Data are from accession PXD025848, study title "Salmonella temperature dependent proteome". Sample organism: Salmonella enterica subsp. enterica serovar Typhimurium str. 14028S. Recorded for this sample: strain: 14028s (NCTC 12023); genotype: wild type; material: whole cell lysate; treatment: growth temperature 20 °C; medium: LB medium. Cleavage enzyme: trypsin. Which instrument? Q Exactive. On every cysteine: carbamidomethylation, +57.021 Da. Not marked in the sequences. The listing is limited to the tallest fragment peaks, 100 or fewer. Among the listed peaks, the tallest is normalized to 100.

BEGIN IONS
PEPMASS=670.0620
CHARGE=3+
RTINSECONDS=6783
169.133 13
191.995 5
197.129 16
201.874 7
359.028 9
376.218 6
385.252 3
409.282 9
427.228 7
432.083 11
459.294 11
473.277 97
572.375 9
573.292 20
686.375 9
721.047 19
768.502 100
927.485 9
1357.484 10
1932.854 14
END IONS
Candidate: TSAEAILTTGPVVPVIVVNK, probability 0.90
Molecular formula: C91H158N22O28
Calculated monoisotopic mass: 2007.1616 Da
Precursor error: +1.3 ppm
Matched intensity: 51%
Backbone bonds with an ion: 5 of 19
Measured neutral mass: 2007.164 Da
Order not fixed by the main ion series: T1-I6, T8-V13, P14-V15, V17-K20
Ions assigned:
  169.133 int(PV-CO)
  197.129 int(PV)
  409.282 int(VPVI)
  459.294 y4
  572.375 y5
  573.292 b6
  686.375 b7
  768.502 y7
  927.485 b10-H2O